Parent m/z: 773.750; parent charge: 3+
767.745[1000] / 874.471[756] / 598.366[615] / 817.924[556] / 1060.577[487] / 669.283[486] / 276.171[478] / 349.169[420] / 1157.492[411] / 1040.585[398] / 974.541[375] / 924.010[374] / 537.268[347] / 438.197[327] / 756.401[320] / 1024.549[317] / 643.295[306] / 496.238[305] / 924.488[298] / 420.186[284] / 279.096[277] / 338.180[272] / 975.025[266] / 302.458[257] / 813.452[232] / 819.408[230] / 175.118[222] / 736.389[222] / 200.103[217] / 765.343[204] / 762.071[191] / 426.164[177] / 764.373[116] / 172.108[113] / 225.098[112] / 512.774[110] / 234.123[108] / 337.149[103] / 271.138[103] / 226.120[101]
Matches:
1. QAATTVIYTSDKGAVTNPPTRK (high)
Molecular formula: C100H167N29O34 | Theoretical neutral mass: 2318.2230 Da | Intensity explained: 44% | Source protein: LIM and SH3 domain protein Lasp (A0A7M7LJ95) | Location: 215-236 | Observed mass: 2318.228 Da
Assigned peaks:
m/z 172.108: a2
m/z 200.103: b2
m/z 271.138: b3
m/z 598.366: y5
m/z 736.389: y14(2+)
m/z 767.745: precursor-18(3+)
m/z 813.452: y7
m/z 817.924: y15(2+)
m/z 874.471: y16(2+)
m/z 924.010: y17(2+)
m/z 974.541: y18(2+)
m/z 1040.585: y10
m/z 1060.577: y20(2+)

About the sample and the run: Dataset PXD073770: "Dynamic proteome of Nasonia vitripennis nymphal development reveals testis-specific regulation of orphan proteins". The specimen is from Nasonia vitripennis. Proteomic profiling of heads, legs and testes of Nasonia vitripennis males across four successive pupal stages (white, red-eyed white, bicolor, black nymph), with a focus on testis differentiation. Each tissue and stage was sampled as three independent pools of 64 wasps. Peptides were generated by digestion with trypsin. The mass spectrometer used for acquisition was Q Exactive HF.